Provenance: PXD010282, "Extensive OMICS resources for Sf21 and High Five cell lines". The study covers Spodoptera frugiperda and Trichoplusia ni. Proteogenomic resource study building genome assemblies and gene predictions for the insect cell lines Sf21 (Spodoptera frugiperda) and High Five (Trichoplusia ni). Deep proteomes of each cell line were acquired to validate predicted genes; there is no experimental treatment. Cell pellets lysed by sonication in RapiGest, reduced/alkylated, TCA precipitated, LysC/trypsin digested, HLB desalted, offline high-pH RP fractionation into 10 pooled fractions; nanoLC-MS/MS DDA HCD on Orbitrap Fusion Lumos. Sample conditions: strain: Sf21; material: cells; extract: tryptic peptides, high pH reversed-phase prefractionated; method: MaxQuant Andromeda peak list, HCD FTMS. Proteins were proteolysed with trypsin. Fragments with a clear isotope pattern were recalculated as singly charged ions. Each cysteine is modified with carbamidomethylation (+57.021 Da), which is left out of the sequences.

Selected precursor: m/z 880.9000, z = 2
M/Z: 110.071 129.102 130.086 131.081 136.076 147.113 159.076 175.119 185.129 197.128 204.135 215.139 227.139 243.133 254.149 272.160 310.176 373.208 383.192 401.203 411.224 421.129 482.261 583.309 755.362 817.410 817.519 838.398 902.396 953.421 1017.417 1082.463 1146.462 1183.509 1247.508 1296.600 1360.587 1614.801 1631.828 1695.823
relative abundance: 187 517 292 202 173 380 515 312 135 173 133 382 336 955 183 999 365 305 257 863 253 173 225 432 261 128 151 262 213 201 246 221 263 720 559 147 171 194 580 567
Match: SALEITEDM(+15.99)GDTATYK
Probability: 99%
Modifications: oxidation on M9
Share of listed intensity explained: 80%
Ion assignments: b3 272.16 | int LE 243.13 | b4 401.20 | y11-CH4SO 1183.51 | y11 1247.51 | y1-H2O 129.10 | b2 159.08 | y5 583.31 | int IT 215.14 | y1 147.11 | y2 310.18 | a4 373.21 | y1-NH3 130.09 | y10 1146.46 | y8-CH4SO 838.40 | y7 755.36 | b4-H2O 383.19 | y3 411.22 | y9 1017.42 | y4 482.26 | y10-CH4SO 1082.46 | y8 902.40 | a2 131.08 | y9-CH4SO 953.42 | b3-H2O 254.15 | imm Y 136.08 | int IT-H2O 197.13 | y12 1360.59 | y12-CH4SO 1296.60 | int AL 185.13